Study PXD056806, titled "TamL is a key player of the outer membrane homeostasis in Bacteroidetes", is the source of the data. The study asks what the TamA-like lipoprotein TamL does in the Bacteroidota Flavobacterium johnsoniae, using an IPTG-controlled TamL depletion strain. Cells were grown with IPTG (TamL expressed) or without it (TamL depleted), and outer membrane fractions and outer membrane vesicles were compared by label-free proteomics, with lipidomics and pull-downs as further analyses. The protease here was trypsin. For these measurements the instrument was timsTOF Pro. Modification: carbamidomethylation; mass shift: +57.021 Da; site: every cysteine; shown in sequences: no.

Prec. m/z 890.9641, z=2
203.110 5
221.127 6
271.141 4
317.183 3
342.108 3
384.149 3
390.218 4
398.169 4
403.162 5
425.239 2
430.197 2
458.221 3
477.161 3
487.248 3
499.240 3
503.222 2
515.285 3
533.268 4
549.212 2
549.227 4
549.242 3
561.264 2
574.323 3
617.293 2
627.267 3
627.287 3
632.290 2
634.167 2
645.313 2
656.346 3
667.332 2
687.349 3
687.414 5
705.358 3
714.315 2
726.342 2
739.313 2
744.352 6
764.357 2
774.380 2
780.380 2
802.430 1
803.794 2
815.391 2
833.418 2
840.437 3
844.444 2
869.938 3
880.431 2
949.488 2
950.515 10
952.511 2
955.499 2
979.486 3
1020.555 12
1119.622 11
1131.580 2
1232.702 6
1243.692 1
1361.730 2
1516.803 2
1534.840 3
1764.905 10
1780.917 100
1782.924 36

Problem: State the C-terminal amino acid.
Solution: Lysine, i.e. K.

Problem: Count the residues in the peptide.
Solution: Number of residues: 16.

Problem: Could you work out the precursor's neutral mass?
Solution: In daltons, 1779.914, from (m/z − 1.00728) × 2.

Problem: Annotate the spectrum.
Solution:
574.32 → y5+
687.41 → y6+
802.43 → y7+
1020.56 → y9+
1119.62 → y10+
1232.70 → y11+
1361.73 → y12+
840.44 → y15++
549.23 → b5+
979.49 → b9+
403.16 → b4-NH3+
744.35 → b7-NH3+
815.39 → b8-NH3+
221.13 → a2+
1780.92 → parent+

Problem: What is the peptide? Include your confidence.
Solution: TFGNEIVAFDLNANKK
Assignment confidence: 0.99

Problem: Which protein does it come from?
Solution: CarboxypepD_reg-like domain-containing protein (SAMN05444388_103111, A0A1M5KKC6), residues 361 to 376.

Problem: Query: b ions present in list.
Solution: b5 and b9.

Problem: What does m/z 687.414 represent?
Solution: That's y6+ at m/z 687.414, in other words the last 6 residues (LNANKK), charge 1+.

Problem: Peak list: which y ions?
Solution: y5, y6, y7, y9, y10, y11, y12 and y15.